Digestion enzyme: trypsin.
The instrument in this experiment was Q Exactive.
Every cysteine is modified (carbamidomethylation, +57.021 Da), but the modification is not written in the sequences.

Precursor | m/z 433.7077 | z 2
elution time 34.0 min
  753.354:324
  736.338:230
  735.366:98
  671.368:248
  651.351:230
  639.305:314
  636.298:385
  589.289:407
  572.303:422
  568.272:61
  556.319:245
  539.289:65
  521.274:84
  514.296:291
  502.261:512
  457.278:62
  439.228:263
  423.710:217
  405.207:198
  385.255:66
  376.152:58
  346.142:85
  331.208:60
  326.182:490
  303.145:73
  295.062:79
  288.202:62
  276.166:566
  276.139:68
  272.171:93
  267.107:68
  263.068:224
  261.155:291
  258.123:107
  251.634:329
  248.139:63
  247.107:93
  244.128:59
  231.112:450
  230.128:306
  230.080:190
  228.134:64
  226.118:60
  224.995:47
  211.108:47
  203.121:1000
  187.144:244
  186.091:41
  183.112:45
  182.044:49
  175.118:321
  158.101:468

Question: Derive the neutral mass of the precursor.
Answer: Result 865.401 Da; calc: (m/z − 1.00728) × 2.

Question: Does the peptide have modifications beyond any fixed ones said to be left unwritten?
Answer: Yes. Present: oxidation on M4.

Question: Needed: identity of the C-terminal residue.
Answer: That is lysine (K).

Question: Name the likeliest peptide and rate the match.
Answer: MVDM(ox)LNK [very strong]

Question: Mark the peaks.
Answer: a2 = 203.121 | b2 = 231.112 | y2-NH3 = 244.128 | y2 = 261.155 | b3 = 346.142 | int(DM(ox)L) = 376.152 | y4-CH4SO = 457.278 | y4 = 521.274 | y5-CH4SO = 572.303 | y5 = 636.298 | y6-CH4SO = 671.368 | y6 = 735.366

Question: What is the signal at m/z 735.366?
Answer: The ion y6 gives the peak at m/z 735.366; it corresponds to the last 6 residues (VDMLNK), charge 1+.

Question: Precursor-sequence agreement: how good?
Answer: The calculated value is m/z 433.7092, and the resulting error is -3.4 ppm.

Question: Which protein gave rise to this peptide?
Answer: Fumarate hydratase class I (PA4333, Q9HW68), residues 353 to 359.